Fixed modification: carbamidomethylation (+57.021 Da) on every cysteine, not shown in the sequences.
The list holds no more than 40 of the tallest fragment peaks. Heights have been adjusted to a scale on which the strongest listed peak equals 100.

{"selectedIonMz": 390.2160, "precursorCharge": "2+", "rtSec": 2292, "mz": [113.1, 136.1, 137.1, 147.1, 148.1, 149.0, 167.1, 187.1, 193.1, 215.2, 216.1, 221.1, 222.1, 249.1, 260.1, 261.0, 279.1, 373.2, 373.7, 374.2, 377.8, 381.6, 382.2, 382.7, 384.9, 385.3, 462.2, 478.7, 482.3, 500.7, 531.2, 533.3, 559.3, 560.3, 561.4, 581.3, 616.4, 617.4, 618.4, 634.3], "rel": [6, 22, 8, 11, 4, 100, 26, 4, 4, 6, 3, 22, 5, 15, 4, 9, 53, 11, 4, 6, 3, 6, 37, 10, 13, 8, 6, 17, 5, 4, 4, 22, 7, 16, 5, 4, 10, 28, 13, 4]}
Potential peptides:
1. YGGEILK - highly likely
Modifications: none; Theoretical neutral mass: 778.4225 Da; Explained intensity: 19%; Cleavages seen: 4 of 6; From protein: Alanine--tRNA ligase (AB1Y20_018732, A0AB34JSZ8); Location: 448-454; Organism: Prymnesium parvum; Observed mass: 778.417 Da; Residues the ladder does not order: G3-E4
Fragment matches: 147.1: y1 | 193.1: a2 | 221.1: b2 | 373.2: y3 | 382.2: prec-NH3^2 | 559.3: y5 | 616.4: y6

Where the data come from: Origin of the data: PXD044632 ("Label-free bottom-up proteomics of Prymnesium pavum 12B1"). The biological source of the sample is Prymnesium parvum. The sample: strain: 12B1; material: lyophilized cell pellet; extract: tryptic peptides (urea/SDS lysate). Digestion protease: trypsin. For these measurements the instrument was Orbitrap Fusion and fragmentation was done by CID. Expect fragment mass errors of up to 0.5 m/z.